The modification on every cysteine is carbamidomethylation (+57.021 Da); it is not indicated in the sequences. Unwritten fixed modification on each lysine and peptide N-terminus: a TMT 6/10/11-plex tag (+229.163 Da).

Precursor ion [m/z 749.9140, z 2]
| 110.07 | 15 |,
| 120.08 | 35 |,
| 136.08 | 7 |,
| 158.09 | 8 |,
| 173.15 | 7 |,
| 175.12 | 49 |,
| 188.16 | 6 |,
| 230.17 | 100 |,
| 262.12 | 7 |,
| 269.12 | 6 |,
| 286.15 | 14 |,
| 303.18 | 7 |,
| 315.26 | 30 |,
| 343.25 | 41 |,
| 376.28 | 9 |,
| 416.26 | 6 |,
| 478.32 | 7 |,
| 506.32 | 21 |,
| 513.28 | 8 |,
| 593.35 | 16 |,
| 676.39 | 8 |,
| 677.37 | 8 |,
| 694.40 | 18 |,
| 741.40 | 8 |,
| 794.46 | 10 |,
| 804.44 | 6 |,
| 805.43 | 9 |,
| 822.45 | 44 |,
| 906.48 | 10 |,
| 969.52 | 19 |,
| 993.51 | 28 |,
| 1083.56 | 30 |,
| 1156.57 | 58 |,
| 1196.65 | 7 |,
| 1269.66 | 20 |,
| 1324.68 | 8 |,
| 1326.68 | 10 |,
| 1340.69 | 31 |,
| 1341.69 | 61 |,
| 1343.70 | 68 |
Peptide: LYSTQFNLQR (very strong, 99%)
Modified residues: only the fixed ones
Molecular formula: C65[13C]4H108N17[15N]O19
Precursor mass error: -0.5 ppm
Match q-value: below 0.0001
Protein's organism: Mus musculus
Residues the ladder does not order: none
Ions assigned:
mz,ion
175.12,y1
303.18,y2
416.26,y3
677.37,y5
805.43,y6
906.48,y7
993.51,y8
1156.57,y9
343.25,b1
506.32,b2
593.35,b3
694.40,b4
822.45,b5
969.52,b6
1083.56,b7
1196.65,b8
158.09,y1-NH3
286.15,y2-NH3
513.28,y4-NH3
676.39,b4-H2O
804.44,b5-H2O
315.26,a1
478.32,a2
794.46,a5
741.40,p-NH3^2+
262.12,internal FN
120.08,imm. F
136.08,imm. Y
230.17,tag ion

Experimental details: The sample was taken from Mus musculus. Experimental condition: strain: C57BL/6N; sex: male and female mixed in TMT set. Cleavage enzyme: trypsin. Run on Orbitrap Exploris 240, fragmented with HCD.